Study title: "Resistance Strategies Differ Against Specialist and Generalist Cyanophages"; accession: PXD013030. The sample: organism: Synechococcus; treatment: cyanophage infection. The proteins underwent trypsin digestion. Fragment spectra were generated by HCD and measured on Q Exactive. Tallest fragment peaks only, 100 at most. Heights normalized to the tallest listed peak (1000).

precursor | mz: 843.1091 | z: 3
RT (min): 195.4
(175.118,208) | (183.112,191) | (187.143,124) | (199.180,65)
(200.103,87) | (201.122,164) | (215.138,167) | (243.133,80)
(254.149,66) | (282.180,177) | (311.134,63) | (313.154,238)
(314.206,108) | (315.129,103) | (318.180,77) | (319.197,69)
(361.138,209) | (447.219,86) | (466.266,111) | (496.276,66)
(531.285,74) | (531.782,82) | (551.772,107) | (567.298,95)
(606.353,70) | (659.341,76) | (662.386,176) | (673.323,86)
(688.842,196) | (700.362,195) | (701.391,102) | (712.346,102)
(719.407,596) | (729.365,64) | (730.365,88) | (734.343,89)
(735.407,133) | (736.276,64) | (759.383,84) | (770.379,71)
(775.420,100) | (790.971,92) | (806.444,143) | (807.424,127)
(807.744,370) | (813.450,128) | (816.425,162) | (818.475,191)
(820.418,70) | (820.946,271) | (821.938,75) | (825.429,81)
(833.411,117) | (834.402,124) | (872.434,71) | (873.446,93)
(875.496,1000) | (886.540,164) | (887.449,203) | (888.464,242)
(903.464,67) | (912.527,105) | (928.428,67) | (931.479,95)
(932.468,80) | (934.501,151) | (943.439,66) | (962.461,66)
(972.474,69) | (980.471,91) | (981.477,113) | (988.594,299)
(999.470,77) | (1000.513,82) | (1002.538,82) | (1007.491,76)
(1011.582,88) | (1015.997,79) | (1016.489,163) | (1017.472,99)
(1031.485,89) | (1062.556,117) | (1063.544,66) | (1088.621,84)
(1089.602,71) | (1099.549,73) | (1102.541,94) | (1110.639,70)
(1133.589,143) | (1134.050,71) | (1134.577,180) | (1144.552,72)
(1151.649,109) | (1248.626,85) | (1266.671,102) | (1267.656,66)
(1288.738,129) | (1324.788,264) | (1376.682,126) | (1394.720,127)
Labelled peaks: 319.197 -> y3+; 466.266 -> y4+; 662.386 -> y6+; 719.407 -> y7+; 818.475 -> y8+; 875.496 -> y9+; 988.594 -> y10+; 1151.649 -> y11+; 1266.671 -> y12+; 1394.720 -> y14+; 243.133 -> b2+; 606.353 -> b5+; 735.407 -> b6+; 806.444 -> b7+; 934.501 -> b8+; 1062.556 -> b9+; 531.782 -> b9++; 1133.589 -> b10+; 567.298 -> b10++; 1376.682 -> b13+; 688.842 -> b13++; 770.379 -> b14++; 701.391 -> y7-H2O+; 888.464 -> y18-NH3++; 1134.577 -> y22-NH3++; 215.138 -> a2+; 200.103 -> int(AGA); 254.149 -> int(VGP); 315.129 -> int(AGAD); 318.180 -> int(VFA)
Rank 1: LEHLLEAQQAGADYLGVGPVFATK 99%
PTMs: none
Formula: C115H179N29O35
Monoisotopic mass: 2526.3118 Da
Error: -2.5 ppm
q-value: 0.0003
Neutral mass: 2526.305 Da
Residues the ladder does not order: L1-E2, H3-L5, G11-A12, P19-V20, A22-K24